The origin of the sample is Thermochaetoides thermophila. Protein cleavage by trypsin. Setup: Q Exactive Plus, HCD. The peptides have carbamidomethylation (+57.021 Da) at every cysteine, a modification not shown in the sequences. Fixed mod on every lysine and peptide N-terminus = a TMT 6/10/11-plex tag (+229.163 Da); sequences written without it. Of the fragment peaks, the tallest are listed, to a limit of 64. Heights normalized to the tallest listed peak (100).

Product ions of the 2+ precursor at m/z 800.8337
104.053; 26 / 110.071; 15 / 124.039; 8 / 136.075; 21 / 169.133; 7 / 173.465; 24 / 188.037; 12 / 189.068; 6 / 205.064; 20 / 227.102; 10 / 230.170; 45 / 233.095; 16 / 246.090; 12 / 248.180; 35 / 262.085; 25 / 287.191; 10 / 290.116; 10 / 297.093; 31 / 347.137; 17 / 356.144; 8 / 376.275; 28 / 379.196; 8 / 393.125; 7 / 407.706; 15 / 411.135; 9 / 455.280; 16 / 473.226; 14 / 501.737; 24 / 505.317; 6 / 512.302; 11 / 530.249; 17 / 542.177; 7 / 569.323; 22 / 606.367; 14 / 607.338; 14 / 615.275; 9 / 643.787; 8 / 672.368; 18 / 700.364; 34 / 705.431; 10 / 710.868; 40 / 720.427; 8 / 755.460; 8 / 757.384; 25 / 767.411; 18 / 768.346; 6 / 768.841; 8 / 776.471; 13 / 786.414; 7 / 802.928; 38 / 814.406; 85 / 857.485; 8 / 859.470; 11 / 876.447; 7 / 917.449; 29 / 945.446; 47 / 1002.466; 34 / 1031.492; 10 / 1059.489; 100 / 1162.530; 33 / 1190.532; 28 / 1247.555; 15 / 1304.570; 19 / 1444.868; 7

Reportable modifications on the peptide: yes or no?
Yes, it bears oxidation on M15.

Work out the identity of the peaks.
297.093 → y2 +M[+15.9949]M
411.135 → y4 +GG
542.177 → y5 +M
287.191 → b1 +G
455.280 → b3 +PA
512.302 → b4 +G
569.323 → b5 +G
700.364 → b6 +M
757.384 → b7 +G
814.406 → b8 +G
945.446 → b9 +M
1002.466 → b10 +G
1059.489 → b11 +G
1190.532 → b12 +M
1247.555 → b13 +G
1304.570 → b14 +G
233.095 → y2-CH4SO
290.116 → y3-CH4SO
347.137 → y4-CH4SO
393.125 → y4-H2O
672.368 → a6
786.414 → a8
917.449 → a9
1031.492 → a11
1162.530 → a12
189.068 → internal GM
205.064 → internal GM[+15.9949]
246.090 → internal GGM
262.085 → internal GGM[+15.9949]
104.053 → imm(M)
230.170 → intact tag

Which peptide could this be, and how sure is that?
{"GPAGGMGGMGGMGGM[+15.9949]M": "95%"}